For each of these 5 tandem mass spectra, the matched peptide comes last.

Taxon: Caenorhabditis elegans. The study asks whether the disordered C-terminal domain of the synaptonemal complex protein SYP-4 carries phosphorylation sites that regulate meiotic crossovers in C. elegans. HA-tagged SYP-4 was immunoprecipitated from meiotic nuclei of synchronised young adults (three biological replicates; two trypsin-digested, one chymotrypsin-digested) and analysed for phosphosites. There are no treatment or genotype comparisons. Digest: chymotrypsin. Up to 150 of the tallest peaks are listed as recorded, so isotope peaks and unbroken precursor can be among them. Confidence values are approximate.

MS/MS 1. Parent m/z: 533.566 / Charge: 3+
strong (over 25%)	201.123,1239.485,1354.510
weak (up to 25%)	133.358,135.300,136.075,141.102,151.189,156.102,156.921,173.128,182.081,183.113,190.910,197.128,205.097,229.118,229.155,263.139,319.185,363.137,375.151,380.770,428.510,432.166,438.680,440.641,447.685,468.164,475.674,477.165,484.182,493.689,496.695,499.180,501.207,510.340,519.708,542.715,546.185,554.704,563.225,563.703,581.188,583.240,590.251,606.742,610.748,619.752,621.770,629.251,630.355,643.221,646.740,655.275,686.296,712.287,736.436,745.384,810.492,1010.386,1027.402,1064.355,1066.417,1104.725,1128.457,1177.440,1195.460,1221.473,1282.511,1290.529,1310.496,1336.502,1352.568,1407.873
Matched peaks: 201.123 a2+; 229.118 b2+; 501.207 DRND internal; 554.704 b9-NH3++; 563.225 b9++; 630.355 y5+; 745.384 y6+; 1010.386 y8-NH3+; 1027.402 y8+; 1128.457 y9+; 1221.473 b10-H2O+; 1239.485 b10+; 1336.502 b11-H2O+; 1352.568 y11-H2O+; 1354.510 b11+
Putative IDs: {"DLEITDEDRNDIL, carrying a calcium ion in place of two protons (+37.947 Da) at an undetermined site": "90%"}
Neutral mass: 1597.676 Da

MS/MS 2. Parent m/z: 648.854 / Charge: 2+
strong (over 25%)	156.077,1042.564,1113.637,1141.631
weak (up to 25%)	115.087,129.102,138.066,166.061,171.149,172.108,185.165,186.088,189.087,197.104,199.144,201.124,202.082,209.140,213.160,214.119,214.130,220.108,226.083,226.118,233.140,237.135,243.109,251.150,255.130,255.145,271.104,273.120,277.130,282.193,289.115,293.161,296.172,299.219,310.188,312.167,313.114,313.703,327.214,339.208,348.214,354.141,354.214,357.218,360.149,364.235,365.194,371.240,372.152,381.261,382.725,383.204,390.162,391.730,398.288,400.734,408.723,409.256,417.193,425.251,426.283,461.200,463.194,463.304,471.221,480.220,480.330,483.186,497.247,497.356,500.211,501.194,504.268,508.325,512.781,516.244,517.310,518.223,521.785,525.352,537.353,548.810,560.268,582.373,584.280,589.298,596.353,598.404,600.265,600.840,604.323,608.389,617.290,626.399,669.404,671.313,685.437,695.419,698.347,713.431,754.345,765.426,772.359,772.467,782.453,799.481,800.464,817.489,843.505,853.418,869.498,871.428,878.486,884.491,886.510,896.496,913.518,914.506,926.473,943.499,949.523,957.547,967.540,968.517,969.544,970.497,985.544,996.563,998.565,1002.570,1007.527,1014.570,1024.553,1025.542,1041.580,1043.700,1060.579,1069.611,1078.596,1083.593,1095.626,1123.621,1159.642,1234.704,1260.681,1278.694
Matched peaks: 138.066 y1-H2O+; 156.077 y1+; 171.149 VV-CO internal; 185.165 IV-CO internal; 186.088 NA internal; 189.087 TS internal; 197.104 b2-NH3+; 199.144 VV internal; 201.124 VT internal; 202.082 SN internal; 213.160 IV internal; 214.130 b2+; 237.135 y2-H2O+; 243.109 NAG internal; 255.145 y2+; 271.104 SSN-H2O internal; 273.120 SNA internal; 289.115 SSN internal; 299.219 a3+; 310.188 b3-NH3+; 312.167 y3+; 313.703 b6++; 327.214 b3+; 348.214 b7-H2O++; 357.218 b7++; 360.149 SSNA internal; 365.194 y4-H2O+; 383.204 y4+; 390.162 TSSN internal; 391.730 b8-H2O++; 398.288 a4+; 400.734 b8++; 409.256 b4-NH3+; 426.283 b4+; 480.220 y5-NH3+; 497.247 y5+; 497.356 a5+; 508.325 b5-NH3+; 512.781 b11-H2O++; 521.785 b11++; 525.352 b5+; 584.280 y6+; 598.404 a6+; 608.389 b6-H2O+; 626.399 b6+; 671.313 y7+; 685.437 a7+; 695.419 b7-H2O+; 713.431 b7+; 754.345 y8-H2O+; 772.359 y8+; 772.467 a8+; 782.453 b8-H2O+; 800.464 b8+; 853.418 y9-H2O+; 871.428 y9+; 886.510 a9+; 896.496 b9-H2O+; 914.506 b9+; 957.547 a10+; 967.540 b10-H2O+; 968.517 b10-NH3+; 970.497 y10+; 985.544 b10+; 1014.570 a11+; 1024.553 b11-H2O+; 1025.542 b11-NH3+; 1042.564 b11+; 1113.637 a12+; 1123.621 b12-H2O+; 1141.631 b12+
Putative IDs: {"GRIVVTSSNAGVH": "99%"}
Intensity explained: 87%
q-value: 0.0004
Neutral mass: 1295.693 Da

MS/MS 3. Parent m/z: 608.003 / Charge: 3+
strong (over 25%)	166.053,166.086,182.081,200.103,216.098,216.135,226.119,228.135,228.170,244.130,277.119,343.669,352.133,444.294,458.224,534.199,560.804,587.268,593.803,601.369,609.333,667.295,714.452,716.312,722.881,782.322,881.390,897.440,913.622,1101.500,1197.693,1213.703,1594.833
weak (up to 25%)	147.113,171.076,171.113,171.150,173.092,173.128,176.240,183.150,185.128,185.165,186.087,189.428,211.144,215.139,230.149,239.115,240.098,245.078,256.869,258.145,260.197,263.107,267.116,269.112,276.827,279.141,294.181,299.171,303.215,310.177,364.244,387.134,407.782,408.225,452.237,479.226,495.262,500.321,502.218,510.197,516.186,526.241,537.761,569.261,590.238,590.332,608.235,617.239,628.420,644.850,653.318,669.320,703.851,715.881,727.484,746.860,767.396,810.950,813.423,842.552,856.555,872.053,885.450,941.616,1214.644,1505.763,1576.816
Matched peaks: 166.086 y1+; 211.144 b2-NH3+; 228.170 b2+; 277.119 y2-H2O+; 364.244 b7++; 628.420 b6+; 667.295 y5+; 727.484 b7+; 782.322 y6+; 881.390 y7+; 913.622 a9+; 941.616 b9+; 1576.816 y14-H2O+; 1594.833 y14+
Putative IDs: {"VKSKKGVTIVDKDEEF": "90%"}
Intensity explained: 20%
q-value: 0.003
Neutral mass: 1820.987 Da

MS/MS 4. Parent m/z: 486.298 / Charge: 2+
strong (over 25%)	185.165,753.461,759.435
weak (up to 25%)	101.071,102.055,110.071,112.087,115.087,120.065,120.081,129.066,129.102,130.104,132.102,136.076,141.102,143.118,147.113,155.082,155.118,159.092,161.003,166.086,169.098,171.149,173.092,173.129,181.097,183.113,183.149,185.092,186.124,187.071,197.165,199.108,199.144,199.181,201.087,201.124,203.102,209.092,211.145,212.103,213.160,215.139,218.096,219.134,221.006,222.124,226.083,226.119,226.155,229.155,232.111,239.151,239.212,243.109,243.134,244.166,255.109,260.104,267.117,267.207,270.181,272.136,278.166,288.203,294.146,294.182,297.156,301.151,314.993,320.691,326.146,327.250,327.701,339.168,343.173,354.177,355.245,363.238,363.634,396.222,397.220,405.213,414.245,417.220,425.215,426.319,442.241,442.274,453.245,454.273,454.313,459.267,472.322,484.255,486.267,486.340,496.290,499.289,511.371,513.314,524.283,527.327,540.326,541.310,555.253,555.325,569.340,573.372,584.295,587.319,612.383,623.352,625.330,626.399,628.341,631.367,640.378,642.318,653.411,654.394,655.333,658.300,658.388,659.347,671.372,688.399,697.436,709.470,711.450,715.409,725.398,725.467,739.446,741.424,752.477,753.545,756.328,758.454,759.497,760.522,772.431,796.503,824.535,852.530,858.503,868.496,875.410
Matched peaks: 102.055 y1-H2O+; 112.087 immonium R-NH3; 120.065 y1+; 171.149 VV-CO internal; 185.165 a2+; 187.071 AD internal; 199.144 VV internal; 201.124 y2-H2O+; 213.160 b2+; 219.134 y2+; 272.136 DR internal; 278.166 b5++; 327.701 b6++; 343.173 ADR internal; 355.245 RVV internal; 442.241 VADR internal; 454.313 RVVV internal; 527.327 a5+; 555.325 b5+; 573.372 y5+; 626.399 a6+; 654.394 b6+; 671.372 y6-NH3+; 688.399 y6+; 725.467 a7+; 741.424 y7-H2O+; 753.461 b7+; 759.435 y7+; 824.535 a8+; 852.530 b8+; 858.503 y8+
Putative IDs: {"LVADRVVVT": "99%"}
Intensity explained: 64%
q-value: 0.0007
Neutral mass: 970.581 Da

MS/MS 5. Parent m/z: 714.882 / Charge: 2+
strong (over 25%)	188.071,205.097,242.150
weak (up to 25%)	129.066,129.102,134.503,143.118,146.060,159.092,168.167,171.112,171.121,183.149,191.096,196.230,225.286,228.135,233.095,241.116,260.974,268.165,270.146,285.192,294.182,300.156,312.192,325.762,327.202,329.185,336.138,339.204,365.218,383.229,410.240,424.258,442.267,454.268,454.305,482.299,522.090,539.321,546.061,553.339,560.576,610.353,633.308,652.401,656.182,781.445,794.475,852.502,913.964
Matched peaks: 129.066 b2+; 159.092 immonium W; 205.097 y1+; 228.135 AVG internal; 242.150 b3+; 294.182 PIT-H2O internal; 300.156 GIE internal; 312.192 PIT internal; 329.185 TAVG internal; 336.138 y2+; 339.204 GLAP internal; 383.229 APIT internal; 410.240 b5+; 482.299 PITAV internal; 539.321 PITAVG internal; 794.475 b9+
Putative IDs: {"AGLAPITAVGIEMW": "90%"}
Intensity explained: 44%
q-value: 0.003
Neutral mass: 1427.749 Da